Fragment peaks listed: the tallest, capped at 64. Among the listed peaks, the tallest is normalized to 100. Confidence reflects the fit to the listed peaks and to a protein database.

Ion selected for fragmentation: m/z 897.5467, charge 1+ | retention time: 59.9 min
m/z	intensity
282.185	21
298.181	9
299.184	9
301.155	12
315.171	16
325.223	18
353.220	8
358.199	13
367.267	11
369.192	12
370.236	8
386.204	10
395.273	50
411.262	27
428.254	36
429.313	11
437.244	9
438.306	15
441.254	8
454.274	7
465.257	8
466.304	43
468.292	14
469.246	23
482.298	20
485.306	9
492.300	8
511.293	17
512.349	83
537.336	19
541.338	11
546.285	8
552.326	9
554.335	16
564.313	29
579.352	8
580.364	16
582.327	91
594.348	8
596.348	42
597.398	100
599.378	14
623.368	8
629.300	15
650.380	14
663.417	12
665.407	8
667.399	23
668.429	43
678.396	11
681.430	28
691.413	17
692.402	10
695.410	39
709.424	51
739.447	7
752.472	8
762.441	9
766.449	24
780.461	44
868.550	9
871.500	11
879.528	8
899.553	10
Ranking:
1) TQAPAILAL, probable
2) SNIPGLLAI, unlikely
Mods: none | Precursor mass error: +7.0 ppm | Matched intensity: 41% | Source protein: Palmitoyltransferase ZDHHC1 (ZDHHC1, Q8WTX9) | Protein's organism: Homo sapiens | Neutral mass: 896.539 Da | Order not shown by the fragments: T1-Q2, P4-A5
Labelled peaks (top candidate):
| m/z | ion |
|---|---|
| 597.40 | y6+ |
| 582.33 | b6+ |
| 395.27 | PAIL internal |
| 668.43 | y7+ |
| 466.30 | PAILA internal |
| 695.41 | b7+ |
| 564.31 | b6-H2O+ |
| 766.45 | b8+ |
| 469.25 | b5+ |
| 282.19 | PAI internal |
| 554.34 | a6+ |
| 301.16 | b3+ |
| 678.40 | b7-NH3+ |
| 429.31 | y4+ |
| 879.53 | precursor-H2O+ |
| 441.25 | a5+ |
| 353.22 | APAI internal |
Probable second peptide in the scan: GQISPLLAV/1 at m/z 897.54, with b4+ 386.20, y5+ 512.35, b6+ 596.35, y6+ 599.38, b7+ 709.42, b8+ 780.46

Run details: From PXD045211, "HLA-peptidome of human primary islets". The origin of the sample is Homo sapiens. Sample conditions: material: pancreatic islets; clinical group: non-diabetic donor; treatment: none (untreated); extract: HLA class I-bound peptides (W6/32 immunoprecipitation). There was no protease digestion in this experiment. Spectra from timsTOF SCP.